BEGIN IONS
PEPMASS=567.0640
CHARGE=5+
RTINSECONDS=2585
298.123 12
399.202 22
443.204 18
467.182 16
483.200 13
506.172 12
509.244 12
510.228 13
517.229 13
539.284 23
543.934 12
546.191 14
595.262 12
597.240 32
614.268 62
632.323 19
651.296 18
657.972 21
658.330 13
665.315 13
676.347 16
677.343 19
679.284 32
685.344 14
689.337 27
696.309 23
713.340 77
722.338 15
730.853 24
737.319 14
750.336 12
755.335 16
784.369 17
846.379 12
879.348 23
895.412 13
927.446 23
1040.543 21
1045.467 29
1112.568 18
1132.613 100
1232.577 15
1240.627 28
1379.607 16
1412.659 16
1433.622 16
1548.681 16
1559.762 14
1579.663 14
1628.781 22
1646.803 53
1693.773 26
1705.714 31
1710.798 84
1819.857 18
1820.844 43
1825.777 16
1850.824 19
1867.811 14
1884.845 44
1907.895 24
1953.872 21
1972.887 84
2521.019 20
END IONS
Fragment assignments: 298.123: b2-NH3, 399.202: int(QGNV), 443.204: b3, 483.200: b4-NH3, 539.284: y4, 597.240: b5-NH3, 614.268: b5, 657.972: y16+++, 658.330: y5-H2O, 676.347: y5, 685.344: a6, 689.337: y11++, 696.309: b6-NH3, 713.340: b6, 927.446: y7, 1040.543: y8, 1240.627: y10, 1646.803: y14-CH4SO, 1693.773: y14-NH3, 1710.798: y14, 1820.844: y15-CH4SO, 1867.811: y15-NH3, 1884.845: y15, 1907.895: y16-CH4SO, 1953.872: y16-H2O
Best hit: WQQGNVFSC(pam)SVM(ox)HEALHNHYTQK
Confidence in the match: very high
Mods: propionamide on C9 and oxidation on M12 | Elemental formula: C123H179N37O37S2 | Intensity explained: 48% | Bond coverage: 12 of 22 | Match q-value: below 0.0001 | Neutral mass: 2830.284 Da | Residues the ladder does not order: W1-Q3, G4-N5, S10-M12, E14-A15, H17-N18, Y20-K23

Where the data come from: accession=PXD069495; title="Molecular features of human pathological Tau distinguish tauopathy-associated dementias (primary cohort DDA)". Taxon: Homo sapiens. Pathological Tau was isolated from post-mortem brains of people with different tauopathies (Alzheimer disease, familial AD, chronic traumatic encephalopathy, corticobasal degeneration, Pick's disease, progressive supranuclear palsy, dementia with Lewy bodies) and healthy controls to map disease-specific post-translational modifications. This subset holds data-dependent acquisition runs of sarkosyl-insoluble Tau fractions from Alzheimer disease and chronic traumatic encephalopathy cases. Conditions of this sample: material: cerebral cortex; clinical group: chronic traumatic encephalopathy; extract: sarkosyl-insoluble fraction. Proteins were digested with trypsin. Data were collected on timsTOF Pro.